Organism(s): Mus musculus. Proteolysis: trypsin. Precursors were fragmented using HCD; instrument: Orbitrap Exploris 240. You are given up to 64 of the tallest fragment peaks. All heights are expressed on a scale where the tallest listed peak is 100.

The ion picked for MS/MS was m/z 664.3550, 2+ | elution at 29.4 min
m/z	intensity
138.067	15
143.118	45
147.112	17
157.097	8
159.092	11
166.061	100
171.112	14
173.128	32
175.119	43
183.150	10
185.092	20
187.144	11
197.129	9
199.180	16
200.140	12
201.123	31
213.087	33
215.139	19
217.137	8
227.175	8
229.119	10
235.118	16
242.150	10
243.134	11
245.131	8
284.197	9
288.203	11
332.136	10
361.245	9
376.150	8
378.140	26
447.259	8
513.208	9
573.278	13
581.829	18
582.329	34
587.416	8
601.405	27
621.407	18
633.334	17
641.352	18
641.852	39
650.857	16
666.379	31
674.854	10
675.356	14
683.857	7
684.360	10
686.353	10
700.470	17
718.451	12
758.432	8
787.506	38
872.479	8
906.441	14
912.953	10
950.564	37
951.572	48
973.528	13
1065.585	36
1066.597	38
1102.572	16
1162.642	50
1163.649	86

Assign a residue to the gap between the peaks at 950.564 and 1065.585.
The separation is 115.021, consistent with aspartate (D) at residue mass 115.027.

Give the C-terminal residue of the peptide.
R, arginine.

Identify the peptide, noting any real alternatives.
[Formyl]-HPDYSVSLLLR, 0.90

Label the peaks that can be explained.
a1 138.067, b1 166.061, y1 175.119, a2 235.118, y2 288.203, internal PDY 376.150, b3 378.140, y10^2 581.829, y5 601.405, y6 700.470, y7 787.506, y8 950.564, y9 1065.585, y9 13C 1066.597, y10 1162.642